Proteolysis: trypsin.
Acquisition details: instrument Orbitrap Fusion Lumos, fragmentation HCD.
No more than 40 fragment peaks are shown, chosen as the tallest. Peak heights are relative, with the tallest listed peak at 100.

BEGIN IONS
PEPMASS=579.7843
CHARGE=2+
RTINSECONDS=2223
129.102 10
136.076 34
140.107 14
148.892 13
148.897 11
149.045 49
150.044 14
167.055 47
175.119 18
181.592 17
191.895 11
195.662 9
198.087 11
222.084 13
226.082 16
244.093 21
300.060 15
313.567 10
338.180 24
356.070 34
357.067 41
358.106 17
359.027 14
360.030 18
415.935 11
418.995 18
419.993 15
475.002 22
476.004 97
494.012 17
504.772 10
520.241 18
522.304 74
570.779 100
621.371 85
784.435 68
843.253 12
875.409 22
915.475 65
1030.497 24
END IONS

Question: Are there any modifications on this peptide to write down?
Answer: Yes. Modification(s): propionylation on K6.

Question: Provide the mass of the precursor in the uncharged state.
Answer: With 1.00728 as the proton mass, (m/z − 1.00728) × 2 = 1157.554 Da.

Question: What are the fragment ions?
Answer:
136.08	imm. Y
175.12	y1
226.08	b2-H2O
244.09	b2
338.18	y2
358.11	b3-NH3
522.30	y3
570.78	parent-H2O++
621.37	y4
784.44	y5
915.48	y6
1030.50	y7

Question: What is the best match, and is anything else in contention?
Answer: QDMYVK(+56.03)YR
ID confidence: strong, 90%